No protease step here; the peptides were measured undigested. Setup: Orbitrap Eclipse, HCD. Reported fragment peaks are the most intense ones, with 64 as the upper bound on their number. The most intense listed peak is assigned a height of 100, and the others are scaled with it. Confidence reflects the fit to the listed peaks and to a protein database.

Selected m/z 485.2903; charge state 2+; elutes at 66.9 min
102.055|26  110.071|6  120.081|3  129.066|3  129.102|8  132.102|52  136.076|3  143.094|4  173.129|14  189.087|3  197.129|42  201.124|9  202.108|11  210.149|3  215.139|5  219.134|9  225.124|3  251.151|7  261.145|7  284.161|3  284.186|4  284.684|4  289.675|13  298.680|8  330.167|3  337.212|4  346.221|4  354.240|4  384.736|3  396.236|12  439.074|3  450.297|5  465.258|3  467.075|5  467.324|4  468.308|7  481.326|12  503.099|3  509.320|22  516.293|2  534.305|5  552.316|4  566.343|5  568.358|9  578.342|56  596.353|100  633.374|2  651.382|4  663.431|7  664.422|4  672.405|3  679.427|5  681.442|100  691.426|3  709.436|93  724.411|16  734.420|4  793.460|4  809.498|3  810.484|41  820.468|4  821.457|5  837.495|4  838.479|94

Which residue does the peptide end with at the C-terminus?
Leucine or isoleucine (L/I)

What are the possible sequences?
RPAAISIEI
Certainty: 0.99
Other possibilities: none

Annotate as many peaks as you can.
102.055 imm E; 132.102 y1; 173.129 int. IS-28; 201.124 int. IS; 261.145 y2; 289.675 b6-18^2; 298.680 b6^2; 330.167 int. SIE; 346.221 b7-18^2; 396.236 b4; 481.326 a5; 509.320 b5; 568.358 a6; 578.342 b6-18; 596.353 b6; 681.442 a7; 691.426 b7-18; 709.436 b7; 810.484 a8; 820.468 b8-18; 821.457 b8-17; 838.479 b8